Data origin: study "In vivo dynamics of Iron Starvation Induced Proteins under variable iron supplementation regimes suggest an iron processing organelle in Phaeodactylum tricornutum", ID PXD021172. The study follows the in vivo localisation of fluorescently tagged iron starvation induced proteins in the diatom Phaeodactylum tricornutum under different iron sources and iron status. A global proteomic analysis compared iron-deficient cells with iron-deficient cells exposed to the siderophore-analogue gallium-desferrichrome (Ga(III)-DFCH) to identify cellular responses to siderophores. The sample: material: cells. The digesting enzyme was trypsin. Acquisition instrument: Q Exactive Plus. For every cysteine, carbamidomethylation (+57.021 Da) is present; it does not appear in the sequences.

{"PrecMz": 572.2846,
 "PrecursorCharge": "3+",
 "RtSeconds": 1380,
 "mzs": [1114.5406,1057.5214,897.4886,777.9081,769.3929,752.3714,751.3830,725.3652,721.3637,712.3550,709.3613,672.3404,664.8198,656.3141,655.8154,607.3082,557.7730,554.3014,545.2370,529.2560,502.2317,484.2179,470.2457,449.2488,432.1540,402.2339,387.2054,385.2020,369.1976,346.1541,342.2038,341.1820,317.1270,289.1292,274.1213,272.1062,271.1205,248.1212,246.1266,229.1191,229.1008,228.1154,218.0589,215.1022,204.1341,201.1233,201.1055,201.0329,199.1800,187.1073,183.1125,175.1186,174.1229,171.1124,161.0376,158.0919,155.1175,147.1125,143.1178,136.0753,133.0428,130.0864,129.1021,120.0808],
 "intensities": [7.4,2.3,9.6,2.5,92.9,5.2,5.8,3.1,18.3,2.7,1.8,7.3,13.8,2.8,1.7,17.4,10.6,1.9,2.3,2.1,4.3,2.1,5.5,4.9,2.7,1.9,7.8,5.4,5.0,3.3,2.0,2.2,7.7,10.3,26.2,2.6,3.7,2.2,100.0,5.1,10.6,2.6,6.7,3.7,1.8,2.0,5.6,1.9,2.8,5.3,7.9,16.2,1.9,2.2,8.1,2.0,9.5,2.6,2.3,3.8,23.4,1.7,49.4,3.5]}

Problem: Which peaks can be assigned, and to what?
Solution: a1 (133.0428) | y1-NH3 (158.0919) | y1 (175.1186) | int(DV-CO) (187.1073) | int(LD-CO) (201.1233) | int(DV) (215.1022) | int(GC) (218.0589) | int(LD) (229.1191) | a2 (246.1266) | b2 (274.1213) | int(VGC) (317.1270) | int(LLD) (342.2038) | int(GCK) (346.1541) | y3 (369.1976) | y7(2+) (385.2020) | b3 (387.2054) | int(DVGC) (432.1540) | y8(2+) (449.2488) | y4 (470.2457) | b4-H2O (484.2179) | b4 (502.2317) | y10(2+) (557.7730) | y11(2+) (607.3082) | y12-H2O(2+) (655.8154) | y12-NH3(2+) (656.3141) | y12(2+) (664.8198) | y6 (672.3404) | y13-H2O(2+) (712.3550) | y13(2+) (721.3637) | y7-H2O (751.3830) | y7-NH3 (752.3714) | y7 (769.3929) | y14(2+) (777.9081) | y8 (897.4886) | y9 (1057.5214) | y10 (1114.5406)

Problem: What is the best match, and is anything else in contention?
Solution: CLLDVGCKPTTTGHR
Certainty: 99%
Next best: -